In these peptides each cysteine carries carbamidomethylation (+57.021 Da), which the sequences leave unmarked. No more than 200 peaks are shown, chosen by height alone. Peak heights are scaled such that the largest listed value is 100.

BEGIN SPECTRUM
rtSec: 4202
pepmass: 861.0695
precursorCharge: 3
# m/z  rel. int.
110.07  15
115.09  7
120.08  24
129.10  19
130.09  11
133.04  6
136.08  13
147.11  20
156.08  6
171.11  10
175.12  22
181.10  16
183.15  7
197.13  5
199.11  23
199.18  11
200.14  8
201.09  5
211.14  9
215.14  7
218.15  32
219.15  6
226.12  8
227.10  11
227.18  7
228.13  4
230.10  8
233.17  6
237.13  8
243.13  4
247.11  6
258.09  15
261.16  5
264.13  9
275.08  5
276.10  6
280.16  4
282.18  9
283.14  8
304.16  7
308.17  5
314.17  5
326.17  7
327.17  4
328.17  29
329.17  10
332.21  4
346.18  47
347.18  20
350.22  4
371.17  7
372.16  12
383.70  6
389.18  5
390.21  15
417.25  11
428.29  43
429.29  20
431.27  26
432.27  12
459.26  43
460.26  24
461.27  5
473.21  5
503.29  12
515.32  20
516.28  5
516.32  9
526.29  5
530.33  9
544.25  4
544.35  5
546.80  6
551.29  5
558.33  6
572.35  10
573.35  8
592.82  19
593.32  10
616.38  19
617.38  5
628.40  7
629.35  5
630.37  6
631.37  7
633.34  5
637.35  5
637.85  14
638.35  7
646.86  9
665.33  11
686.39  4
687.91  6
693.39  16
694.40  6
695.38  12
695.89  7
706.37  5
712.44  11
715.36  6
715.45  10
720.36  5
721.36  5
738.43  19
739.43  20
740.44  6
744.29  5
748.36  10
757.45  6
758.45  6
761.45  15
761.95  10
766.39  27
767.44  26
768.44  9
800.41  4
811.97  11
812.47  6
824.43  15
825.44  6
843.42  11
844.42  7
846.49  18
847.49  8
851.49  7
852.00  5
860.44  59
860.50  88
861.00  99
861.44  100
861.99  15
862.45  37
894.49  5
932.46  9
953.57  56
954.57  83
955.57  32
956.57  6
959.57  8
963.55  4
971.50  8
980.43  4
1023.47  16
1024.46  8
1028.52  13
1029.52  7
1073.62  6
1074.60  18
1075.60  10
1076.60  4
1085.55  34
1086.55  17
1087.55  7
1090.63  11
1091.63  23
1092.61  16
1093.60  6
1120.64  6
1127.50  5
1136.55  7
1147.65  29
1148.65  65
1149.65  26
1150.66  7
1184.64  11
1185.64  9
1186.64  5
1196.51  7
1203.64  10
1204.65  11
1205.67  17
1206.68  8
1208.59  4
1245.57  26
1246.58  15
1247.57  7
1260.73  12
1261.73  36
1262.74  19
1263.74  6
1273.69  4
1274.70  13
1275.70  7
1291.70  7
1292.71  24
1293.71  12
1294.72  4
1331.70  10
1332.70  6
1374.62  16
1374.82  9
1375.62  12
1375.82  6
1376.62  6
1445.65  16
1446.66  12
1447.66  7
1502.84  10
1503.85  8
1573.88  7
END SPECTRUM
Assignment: HVLSNNTPCIAECGGFMYLLER, probability 99%
Formula: C111H173N31O34S3
Monoisotopic mass: 2580.1923 Da
Precursor error: -2.2 ppm
Backbone bonds with an ion: 18 of 21
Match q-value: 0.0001
Protein: Cobyrinate a,c-diamide synthase (cbiA, A0A857DJ70)
Protein's organism: Dehalobacter restrictus
Observed mass: 2580.187 Da
Stretches of unproven order: H1-V2, S4-N5, P8-C9
Peak assignments:
m/z 175.12: y1
m/z 304.16: y2
m/z 417.25: y3
m/z 530.33: y4
m/z 693.39: y5
m/z 824.43: y6
m/z 971.50: y7
m/z 1028.52: y8
m/z 1085.55: y9
m/z 1245.57: y10
m/z 1374.62: y11
m/z 1445.65: y12
m/z 237.13: b2
m/z 350.22: b3
m/z 551.29: b5
m/z 665.33: b6
m/z 766.39: b7
m/z 383.70: b7²⁺
m/z 1023.47: b9
m/z 1136.55: b10
m/z 332.21: b3-H2O
m/z 275.08: internal CGG
m/z 314.17: internal IAE
m/z 371.17: internal PCI
m/z 110.07: immonium H
m/z 120.08: immonium F
m/z 133.04: immonium C(cam)
m/z 136.08: immonium Y
m/z 694.40: y5 13C
m/z 825.44: y6 13C
m/z 1024.46: b9 13C
m/z 1029.52: y8 13C
m/z 1086.55: y9 13C
m/z 1087.55: y9 13C2
m/z 1246.58: y10 13C
m/z 1247.57: y10 13C2
m/z 1375.62: y11 13C
m/z 1376.62: y11 13C2
m/z 1446.66: y12 13C
m/z 1447.66: y12 13C2

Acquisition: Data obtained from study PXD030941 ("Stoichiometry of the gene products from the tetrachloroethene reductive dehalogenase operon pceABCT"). Source organism: Dehalobacter restrictus. Digestion: trypsin. Setup: Orbitrap Exploris 480, HCD.